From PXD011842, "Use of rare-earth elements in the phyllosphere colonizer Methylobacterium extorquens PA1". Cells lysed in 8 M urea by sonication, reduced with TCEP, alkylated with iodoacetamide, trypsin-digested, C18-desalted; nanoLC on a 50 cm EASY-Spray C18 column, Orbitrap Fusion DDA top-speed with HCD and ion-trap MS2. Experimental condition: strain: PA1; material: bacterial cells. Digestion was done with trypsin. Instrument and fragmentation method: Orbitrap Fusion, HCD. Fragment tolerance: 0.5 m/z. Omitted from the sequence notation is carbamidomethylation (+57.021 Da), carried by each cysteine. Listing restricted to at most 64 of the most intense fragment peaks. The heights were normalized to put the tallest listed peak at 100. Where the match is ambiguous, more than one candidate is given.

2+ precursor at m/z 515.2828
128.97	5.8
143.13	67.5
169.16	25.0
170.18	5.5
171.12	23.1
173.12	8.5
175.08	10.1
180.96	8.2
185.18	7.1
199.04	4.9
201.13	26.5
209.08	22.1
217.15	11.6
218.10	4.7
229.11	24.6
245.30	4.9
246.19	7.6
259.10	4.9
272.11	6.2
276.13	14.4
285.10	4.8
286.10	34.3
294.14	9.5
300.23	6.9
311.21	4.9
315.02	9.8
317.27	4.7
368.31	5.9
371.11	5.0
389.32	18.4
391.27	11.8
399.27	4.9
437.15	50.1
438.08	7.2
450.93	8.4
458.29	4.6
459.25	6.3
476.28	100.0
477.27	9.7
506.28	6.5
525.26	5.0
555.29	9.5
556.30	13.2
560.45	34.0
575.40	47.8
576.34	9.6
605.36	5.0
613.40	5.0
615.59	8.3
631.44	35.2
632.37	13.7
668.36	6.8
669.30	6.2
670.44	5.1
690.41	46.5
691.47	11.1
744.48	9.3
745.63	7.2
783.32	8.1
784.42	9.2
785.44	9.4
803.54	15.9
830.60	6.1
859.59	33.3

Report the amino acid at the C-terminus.
Arginine (R)

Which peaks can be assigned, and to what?
y(1): 175.08
a(2): 199.04
b(2)-H2O: 209.08
y(2)-NH3: 259.10
y(2): 276.13
y(3): 389.32
b(4)-H2O: 437.15
b(4)-H2O isotope: 438.08
y(8)++: 450.93
y(4)-H2O: 458.29
y(4)-NH3: 459.25
y(4): 476.28
y(4) isotope: 477.27
precursor-H2O++: 506.28
y(5): 575.40
y(5) isotope: 576.34
a(6): 613.40
y(6): 690.41
y(6) isotope: 691.47
y(7)-H2O: 785.44
y(7): 803.54

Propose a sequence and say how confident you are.
EPLDVSLTR
Match probability: 99%